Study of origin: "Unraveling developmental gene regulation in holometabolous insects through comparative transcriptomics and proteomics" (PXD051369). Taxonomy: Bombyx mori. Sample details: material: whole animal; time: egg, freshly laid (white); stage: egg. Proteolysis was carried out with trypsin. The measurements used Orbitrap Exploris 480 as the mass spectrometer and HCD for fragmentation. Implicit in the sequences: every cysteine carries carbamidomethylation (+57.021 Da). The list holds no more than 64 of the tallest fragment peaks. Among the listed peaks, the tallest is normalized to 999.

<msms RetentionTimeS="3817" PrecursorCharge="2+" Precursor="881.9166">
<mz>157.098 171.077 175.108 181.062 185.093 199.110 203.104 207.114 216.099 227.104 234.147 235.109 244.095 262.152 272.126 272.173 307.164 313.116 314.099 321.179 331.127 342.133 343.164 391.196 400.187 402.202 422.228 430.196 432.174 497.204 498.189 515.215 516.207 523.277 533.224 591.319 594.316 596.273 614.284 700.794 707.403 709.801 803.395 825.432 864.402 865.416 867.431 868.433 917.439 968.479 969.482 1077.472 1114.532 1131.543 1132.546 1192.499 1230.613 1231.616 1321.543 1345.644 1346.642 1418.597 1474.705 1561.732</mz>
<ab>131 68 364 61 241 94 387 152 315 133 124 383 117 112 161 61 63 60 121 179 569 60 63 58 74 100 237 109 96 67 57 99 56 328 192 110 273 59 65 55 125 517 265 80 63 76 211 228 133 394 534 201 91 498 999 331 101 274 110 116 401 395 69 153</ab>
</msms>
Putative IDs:
  TTSQDVYTCLATTSSK, probability 99%
Formula: C72H119N19O30S | Calculated monoisotopic mass: 1761.8091 Da | Mass error: +5.4 ppm | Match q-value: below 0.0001 | Source protein: Insulin-related peptide binding protein (733013, Q1HPN0) | Position in protein: 121-136 | Organism: Bombyx mori
Explained peaks: 331.127 [internal SQD]; 1131.543 [y10]; 968.479 [y9]; 203.104 [b2]; 175.108 [a2]; 523.277 [y5]; 594.316 [y6]; 185.093 [b2-H2O]; 422.228 [y4]; 868.433 [y8 13C]; 867.431 [y8]; 533.224 [b5]; 321.179 [y3]; 272.126 [b3-H2O]; 707.403 [y7]; 234.147 [y2]; 1345.644 [y12]; 430.196 [internal SQDV]; 1230.613 [y11]; 515.215 [b5-H2O]; 432.174 [internal TSQD]; 400.187 [b4-H2O]; 614.284 [b6-H2O]; 343.164 [internal QDV]; 313.116 [internal SQD-H2O]